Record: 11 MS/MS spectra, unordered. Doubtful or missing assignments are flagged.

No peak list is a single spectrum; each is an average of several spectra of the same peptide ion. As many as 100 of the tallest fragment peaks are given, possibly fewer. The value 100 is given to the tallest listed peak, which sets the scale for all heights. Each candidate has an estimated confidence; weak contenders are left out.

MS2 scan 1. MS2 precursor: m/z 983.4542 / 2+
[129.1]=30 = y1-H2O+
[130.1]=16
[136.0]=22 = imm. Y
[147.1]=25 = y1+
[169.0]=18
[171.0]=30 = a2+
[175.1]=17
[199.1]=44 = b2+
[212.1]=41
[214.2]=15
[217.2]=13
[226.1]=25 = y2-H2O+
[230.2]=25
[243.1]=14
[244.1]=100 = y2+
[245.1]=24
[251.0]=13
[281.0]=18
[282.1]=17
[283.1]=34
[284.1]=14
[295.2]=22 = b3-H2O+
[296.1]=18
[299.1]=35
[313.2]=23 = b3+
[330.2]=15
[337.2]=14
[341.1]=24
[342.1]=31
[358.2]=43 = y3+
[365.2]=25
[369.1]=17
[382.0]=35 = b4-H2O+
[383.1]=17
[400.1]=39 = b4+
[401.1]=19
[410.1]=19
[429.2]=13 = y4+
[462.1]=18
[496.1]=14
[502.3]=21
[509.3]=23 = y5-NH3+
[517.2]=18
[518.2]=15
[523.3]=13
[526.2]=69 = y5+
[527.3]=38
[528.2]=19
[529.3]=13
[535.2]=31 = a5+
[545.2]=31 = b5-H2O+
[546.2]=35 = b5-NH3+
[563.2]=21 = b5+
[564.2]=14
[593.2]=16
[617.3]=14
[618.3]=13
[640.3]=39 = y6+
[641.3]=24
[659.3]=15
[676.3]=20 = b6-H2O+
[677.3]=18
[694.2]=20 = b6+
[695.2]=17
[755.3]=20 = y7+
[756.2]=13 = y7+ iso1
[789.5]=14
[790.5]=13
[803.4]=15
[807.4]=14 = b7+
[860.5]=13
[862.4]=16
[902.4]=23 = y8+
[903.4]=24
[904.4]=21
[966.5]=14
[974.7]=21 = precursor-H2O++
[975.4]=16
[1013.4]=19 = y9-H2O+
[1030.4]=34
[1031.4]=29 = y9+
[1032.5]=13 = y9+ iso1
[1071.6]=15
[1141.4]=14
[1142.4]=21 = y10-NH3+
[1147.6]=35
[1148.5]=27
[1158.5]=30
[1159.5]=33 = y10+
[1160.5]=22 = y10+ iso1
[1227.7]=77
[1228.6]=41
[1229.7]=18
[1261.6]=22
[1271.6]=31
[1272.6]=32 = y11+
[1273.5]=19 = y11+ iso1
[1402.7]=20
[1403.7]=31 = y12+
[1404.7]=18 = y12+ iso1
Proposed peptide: TPNSYMLQQ[+0.9840]FDNPANPK
Match confidence: uncertain
Other candidates: TPNSYMLQ[+0.9840]QFDNPANPK (outside chance); TPNSYMLQQFDN[+0.9840]PANPK (outside chance)

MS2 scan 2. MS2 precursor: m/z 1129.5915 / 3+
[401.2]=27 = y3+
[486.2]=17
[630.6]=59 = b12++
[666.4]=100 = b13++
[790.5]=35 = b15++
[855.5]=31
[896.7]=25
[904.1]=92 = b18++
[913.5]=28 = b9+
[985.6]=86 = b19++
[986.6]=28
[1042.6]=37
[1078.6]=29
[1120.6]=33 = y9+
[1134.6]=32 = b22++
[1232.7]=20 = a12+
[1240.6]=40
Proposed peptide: STRPEGDLGPLHAFTAGVYIALM[+15.9949]MAQIEILR
Match confidence: uncertain
Other candidates: STRPEGDLGPLHAFTAGVYIALMM[+15.9949]AQIEILR (uncertain)

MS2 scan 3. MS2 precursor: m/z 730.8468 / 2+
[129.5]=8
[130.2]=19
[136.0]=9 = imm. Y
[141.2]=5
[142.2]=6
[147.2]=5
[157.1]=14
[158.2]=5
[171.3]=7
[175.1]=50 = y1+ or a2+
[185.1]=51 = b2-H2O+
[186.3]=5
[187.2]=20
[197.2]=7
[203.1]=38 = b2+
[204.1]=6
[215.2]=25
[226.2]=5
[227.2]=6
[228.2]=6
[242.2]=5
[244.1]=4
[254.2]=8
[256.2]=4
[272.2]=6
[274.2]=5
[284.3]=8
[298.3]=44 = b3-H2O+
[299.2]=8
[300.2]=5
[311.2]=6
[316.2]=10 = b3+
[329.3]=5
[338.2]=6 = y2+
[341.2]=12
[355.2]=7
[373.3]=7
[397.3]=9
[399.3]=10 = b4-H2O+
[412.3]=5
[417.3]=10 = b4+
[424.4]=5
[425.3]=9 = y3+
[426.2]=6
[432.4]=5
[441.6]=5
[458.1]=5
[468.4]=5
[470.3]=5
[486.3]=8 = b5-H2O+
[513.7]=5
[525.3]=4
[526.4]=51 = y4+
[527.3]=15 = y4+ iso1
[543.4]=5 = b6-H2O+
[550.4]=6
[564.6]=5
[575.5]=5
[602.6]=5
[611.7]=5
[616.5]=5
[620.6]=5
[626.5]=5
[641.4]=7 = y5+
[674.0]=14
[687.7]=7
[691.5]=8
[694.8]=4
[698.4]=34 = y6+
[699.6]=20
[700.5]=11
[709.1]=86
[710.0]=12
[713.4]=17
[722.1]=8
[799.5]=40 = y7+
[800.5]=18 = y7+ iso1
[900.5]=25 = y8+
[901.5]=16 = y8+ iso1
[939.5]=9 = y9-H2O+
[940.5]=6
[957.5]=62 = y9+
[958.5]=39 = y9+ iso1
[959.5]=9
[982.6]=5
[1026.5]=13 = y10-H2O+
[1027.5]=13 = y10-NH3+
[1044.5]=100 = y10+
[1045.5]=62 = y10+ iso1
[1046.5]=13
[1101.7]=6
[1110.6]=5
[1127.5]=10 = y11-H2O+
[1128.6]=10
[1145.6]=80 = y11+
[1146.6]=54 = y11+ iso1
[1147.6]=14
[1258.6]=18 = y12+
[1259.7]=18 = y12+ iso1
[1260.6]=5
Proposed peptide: TTLTSGTTGDTSYR
Match confidence: secure
Modified residues: none | Elemental formula: C59H97N17O26 | Explained intensity: 61% | Bonds covered: 11 of 13 | Order not fixed by the main ion series: Y13-R14

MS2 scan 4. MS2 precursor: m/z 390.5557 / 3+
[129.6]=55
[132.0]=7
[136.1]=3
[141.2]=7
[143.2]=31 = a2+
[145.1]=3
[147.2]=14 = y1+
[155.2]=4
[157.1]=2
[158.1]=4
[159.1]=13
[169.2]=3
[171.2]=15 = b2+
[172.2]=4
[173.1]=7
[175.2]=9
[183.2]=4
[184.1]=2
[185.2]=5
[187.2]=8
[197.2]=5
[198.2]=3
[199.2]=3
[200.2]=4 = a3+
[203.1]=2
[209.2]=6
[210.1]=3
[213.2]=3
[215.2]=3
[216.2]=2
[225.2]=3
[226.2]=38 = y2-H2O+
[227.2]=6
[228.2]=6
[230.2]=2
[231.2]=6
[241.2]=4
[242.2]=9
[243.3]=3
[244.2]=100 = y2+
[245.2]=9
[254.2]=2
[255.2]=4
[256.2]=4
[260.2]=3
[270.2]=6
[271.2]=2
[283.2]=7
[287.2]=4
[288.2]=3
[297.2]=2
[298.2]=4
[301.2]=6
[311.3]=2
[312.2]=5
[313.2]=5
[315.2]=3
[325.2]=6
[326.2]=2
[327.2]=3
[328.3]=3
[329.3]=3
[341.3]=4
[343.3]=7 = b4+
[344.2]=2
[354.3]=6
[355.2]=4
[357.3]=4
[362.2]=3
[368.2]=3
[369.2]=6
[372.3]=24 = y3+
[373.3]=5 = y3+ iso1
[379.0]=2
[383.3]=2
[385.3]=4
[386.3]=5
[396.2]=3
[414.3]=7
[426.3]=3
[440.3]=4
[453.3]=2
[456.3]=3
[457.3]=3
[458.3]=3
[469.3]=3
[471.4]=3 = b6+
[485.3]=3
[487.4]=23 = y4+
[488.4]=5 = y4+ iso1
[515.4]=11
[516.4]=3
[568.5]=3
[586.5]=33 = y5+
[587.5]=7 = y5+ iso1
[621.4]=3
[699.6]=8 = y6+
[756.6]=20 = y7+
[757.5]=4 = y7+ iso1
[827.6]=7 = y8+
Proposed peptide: VAGDAGLVDKPK
Match confidence: secure
Modified residues: none | Elemental formula: C51H88N14O17 | Explained intensity: 46% | Bonds covered: 9 of 11 | Order not fixed by the main ion series: V1-A2, G3-D4

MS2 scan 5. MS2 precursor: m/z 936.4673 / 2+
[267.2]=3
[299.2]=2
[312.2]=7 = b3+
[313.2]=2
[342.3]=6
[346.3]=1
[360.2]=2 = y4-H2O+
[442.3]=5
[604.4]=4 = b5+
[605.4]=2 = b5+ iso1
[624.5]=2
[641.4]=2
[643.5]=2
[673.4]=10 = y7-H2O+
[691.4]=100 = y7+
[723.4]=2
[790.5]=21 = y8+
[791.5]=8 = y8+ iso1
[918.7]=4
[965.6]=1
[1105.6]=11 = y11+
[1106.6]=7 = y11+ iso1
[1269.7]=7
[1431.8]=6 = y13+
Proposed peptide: VLVEYYDSLVPSEGSSK
Match confidence: probable
Modified residues: none | Elemental formula: C84H130N18O30 | Explained intensity: 82% | Bonds covered: 6 of 16 | Order not fixed by the main ion series: V1-V3, D7-L9, P11-K17

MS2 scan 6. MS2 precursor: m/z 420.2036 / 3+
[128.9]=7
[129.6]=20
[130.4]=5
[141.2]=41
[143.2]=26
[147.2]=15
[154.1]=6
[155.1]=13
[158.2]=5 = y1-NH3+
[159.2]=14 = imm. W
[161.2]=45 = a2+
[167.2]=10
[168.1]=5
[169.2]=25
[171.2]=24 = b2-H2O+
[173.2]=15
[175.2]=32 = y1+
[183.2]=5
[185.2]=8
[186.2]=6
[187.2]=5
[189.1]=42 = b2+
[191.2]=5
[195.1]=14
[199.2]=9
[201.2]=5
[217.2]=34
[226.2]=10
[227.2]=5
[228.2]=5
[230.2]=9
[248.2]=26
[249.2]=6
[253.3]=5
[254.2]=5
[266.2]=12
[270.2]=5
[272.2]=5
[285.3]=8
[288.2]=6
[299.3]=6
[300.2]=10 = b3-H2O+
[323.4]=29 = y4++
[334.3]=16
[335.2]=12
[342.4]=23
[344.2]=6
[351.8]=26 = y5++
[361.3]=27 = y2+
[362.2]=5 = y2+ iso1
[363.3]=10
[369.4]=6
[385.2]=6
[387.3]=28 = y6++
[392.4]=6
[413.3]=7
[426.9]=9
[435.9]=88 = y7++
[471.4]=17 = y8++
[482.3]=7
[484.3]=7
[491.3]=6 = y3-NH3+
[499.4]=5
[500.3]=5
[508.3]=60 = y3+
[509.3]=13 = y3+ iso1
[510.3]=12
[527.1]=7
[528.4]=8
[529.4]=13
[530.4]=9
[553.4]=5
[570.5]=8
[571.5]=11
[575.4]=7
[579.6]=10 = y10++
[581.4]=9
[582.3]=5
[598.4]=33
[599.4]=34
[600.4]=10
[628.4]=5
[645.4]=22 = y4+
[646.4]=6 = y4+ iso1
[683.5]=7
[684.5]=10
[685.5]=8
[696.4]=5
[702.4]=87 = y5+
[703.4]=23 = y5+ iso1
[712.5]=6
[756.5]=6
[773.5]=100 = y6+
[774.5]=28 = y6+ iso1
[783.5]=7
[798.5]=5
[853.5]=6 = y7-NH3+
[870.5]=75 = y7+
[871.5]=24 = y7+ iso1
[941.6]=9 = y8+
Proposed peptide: TSEAPAGHFWR
Match confidence: secure
Modified residues: none | Elemental formula: C57H79N17O16 | Explained intensity: 53% | Bonds covered: 10 of 10 | Order not fixed by the main ion series: none

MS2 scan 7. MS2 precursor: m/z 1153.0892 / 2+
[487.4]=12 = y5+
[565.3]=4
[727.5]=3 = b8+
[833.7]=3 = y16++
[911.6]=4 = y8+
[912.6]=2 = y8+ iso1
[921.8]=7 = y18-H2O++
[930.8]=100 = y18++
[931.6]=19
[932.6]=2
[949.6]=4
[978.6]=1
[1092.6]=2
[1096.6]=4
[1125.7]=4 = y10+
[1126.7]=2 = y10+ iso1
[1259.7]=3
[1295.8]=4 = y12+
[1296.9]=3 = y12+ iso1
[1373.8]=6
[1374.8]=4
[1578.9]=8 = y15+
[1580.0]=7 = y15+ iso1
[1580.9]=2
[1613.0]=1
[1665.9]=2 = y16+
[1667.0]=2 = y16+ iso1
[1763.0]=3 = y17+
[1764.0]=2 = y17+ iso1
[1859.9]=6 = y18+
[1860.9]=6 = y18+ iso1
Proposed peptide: TSSGLPPSPGEGLTLFYNPAATK
Match confidence: probable
Modified residues: none | Elemental formula: C104H161N25O34 | Explained intensity: 77% | Bonds covered: 8 of 22 | Order not fixed by the main ion series: T1-L5, P9-E11, G12-L13, T14-L15, F16-N18, P19-K23

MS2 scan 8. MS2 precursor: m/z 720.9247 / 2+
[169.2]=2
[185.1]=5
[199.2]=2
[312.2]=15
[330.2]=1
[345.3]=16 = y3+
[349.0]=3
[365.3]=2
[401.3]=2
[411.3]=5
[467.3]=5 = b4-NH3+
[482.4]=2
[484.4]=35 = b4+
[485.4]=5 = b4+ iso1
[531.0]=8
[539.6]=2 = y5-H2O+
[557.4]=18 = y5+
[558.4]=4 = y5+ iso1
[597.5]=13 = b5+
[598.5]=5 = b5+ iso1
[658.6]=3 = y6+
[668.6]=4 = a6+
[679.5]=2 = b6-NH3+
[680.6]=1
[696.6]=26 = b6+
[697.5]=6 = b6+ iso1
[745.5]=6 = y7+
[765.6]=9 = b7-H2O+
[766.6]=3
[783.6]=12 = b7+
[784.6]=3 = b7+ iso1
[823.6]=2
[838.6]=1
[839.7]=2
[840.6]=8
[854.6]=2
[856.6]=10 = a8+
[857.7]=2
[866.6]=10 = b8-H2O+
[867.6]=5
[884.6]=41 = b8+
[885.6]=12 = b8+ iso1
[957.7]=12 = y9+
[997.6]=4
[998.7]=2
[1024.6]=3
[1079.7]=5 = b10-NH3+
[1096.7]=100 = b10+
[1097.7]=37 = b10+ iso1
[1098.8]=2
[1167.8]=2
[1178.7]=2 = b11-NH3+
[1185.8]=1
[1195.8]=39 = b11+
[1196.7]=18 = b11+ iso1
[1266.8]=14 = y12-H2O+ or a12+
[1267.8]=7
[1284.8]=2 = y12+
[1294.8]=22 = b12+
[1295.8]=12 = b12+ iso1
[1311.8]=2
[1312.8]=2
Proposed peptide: RVIDLVSTPDVVK
Match confidence: secure
Modified residues: none | Elemental formula: C64H113N17O20 | Explained intensity: 84% | Bonds covered: 9 of 12 | Order not fixed by the main ion series: V2-D4, P9-D10

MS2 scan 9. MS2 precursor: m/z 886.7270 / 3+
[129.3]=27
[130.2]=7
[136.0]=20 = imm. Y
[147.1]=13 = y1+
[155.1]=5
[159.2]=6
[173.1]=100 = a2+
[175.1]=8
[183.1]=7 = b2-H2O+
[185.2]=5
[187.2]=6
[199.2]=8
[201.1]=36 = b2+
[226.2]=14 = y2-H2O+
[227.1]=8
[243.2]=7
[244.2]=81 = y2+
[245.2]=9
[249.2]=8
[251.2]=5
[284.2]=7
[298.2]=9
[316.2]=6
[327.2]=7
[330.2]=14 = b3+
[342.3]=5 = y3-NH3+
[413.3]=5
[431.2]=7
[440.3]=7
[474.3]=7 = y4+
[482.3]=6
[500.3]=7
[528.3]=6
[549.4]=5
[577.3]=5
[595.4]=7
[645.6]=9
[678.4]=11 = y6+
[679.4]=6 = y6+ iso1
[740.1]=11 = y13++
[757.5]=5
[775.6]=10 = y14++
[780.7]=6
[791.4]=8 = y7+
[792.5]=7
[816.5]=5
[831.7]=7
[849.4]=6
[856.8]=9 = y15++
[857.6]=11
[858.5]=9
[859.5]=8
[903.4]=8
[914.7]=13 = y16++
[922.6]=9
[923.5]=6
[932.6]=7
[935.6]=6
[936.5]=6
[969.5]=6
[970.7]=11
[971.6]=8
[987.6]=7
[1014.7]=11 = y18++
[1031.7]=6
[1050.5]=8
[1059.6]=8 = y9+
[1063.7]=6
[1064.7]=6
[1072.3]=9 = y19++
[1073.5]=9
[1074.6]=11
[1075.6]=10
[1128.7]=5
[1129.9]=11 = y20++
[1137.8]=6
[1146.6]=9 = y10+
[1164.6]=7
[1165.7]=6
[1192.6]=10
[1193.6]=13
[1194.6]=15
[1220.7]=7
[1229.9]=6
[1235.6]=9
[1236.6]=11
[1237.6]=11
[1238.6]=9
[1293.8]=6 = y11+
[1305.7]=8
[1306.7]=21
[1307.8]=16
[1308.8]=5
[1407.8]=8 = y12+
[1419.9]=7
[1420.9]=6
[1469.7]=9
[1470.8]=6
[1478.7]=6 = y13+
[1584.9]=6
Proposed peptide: SIEADN[+0.9840]SLDYAANFSHMLGFDDPK
Match confidence: secure
Modified residues: deamidation on N6 | Elemental formula: C116H168N28O42S | Explained intensity: 42% | Bonds covered: 18 of 23 | Order not fixed by the main ion series: S1-I2, S7-L8, H16-M17, G19-F20

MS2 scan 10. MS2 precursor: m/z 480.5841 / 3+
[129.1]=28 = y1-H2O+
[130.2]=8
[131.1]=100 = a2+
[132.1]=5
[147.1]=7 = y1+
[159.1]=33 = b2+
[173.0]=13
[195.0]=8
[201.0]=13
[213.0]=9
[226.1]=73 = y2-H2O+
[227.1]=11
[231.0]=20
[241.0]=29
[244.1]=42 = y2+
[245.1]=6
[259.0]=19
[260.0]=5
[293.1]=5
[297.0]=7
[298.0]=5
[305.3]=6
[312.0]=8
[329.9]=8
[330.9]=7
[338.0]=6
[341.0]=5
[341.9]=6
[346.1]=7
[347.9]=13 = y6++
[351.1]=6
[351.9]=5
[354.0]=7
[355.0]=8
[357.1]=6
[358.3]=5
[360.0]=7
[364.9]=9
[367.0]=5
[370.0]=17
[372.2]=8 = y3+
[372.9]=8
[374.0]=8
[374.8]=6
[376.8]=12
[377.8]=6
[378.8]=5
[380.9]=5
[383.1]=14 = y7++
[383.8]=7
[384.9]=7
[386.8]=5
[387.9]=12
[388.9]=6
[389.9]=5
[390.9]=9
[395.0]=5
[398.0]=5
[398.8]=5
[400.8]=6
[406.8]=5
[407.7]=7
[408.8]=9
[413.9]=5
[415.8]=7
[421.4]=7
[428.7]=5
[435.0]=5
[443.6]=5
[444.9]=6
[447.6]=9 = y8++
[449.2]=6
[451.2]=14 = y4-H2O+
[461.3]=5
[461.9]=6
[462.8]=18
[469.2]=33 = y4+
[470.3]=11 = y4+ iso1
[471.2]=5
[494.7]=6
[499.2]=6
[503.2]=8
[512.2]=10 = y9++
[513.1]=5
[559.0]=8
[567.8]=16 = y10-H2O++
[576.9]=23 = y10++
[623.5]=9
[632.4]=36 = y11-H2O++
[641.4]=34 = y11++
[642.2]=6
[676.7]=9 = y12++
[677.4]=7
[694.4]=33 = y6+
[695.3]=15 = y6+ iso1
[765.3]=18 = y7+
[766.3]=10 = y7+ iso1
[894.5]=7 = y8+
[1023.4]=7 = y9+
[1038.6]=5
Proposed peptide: SAEEEEAPKPKPK
Match confidence: secure
Modified residues: none | Elemental formula: C62H102N16O23 | Explained intensity: 51% | Bonds covered: 11 of 12 | Order not fixed by the main ion series: P8-K9

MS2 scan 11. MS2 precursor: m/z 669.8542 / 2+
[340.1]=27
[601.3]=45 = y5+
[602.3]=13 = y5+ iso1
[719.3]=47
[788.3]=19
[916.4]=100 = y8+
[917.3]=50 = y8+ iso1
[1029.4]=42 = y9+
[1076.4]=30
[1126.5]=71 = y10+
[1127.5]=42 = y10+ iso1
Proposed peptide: VIPLEADQSPNR
Match confidence: probable
Modified residues: none | Elemental formula: C57H95N17O20 | Explained intensity: 75% | Bonds covered: 4 of 11 | Order not fixed by the main ion series: V1-I2, E5-D7, Q8-R12

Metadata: Species of origin: Zea mays. The technique used to fragment the peptides was HCD. Fragment m/z values are accurate only to about 0.5.